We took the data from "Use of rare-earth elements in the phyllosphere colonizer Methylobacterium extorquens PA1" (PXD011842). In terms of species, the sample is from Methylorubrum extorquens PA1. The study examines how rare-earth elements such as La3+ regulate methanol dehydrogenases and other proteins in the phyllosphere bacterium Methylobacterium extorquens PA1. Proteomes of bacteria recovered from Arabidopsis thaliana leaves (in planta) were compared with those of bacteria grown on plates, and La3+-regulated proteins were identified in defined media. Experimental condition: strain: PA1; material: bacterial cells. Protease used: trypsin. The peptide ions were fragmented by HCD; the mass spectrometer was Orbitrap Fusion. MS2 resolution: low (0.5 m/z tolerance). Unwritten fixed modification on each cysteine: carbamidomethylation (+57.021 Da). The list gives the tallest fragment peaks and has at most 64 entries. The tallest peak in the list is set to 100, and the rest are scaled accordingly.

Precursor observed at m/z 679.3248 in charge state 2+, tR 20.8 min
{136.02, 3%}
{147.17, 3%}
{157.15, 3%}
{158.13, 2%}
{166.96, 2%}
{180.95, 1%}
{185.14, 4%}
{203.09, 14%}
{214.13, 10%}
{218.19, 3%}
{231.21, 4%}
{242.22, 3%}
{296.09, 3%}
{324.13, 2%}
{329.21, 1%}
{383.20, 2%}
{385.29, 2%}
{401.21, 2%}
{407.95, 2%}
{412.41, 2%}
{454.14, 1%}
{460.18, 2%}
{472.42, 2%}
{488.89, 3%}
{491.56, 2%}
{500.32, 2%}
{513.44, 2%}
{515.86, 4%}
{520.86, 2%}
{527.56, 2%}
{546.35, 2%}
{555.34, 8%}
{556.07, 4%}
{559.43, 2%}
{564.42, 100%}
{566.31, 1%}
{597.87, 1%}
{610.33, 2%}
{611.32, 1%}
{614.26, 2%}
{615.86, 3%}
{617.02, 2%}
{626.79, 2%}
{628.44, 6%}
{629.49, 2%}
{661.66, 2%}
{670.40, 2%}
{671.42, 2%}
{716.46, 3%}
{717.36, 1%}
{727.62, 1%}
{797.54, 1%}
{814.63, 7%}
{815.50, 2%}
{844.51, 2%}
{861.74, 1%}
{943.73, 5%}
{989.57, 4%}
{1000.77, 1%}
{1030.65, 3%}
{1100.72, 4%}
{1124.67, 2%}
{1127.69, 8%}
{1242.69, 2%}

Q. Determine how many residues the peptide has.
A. It contains 12 residues.

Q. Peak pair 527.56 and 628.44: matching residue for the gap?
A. Between the peaks lies a gap of 100.88, matching threonine (T), for which the residue mass is 101.05.

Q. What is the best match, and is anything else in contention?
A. MVPSESVTDQHK (99%)

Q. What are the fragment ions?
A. 564.42 = y10++ | 203.09 = a2+ | 214.13 = b2-NH3+ | 555.34 = y10-H2O++ | 1127.69 = y10+ | 814.63 = y7+ | 628.44 = y5+ | 943.73 = y8+ | 231.21 = b2+ | 515.86 = y9++ | 147.17 = y1+ | 1030.65 = y9+ | 472.42 = y8++ | 527.56 = y4+ | 412.41 = y3+ | 815.50 = y7+ isotope | 629.49 = y5+ isotope

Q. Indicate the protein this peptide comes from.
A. NAD(P)/FAD-dependent oxidoreductase (KEC54_14885, A0AAX3W9I3), residues 1 to 12 (not unique: other genes encoding it, 2).

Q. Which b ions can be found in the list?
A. b2.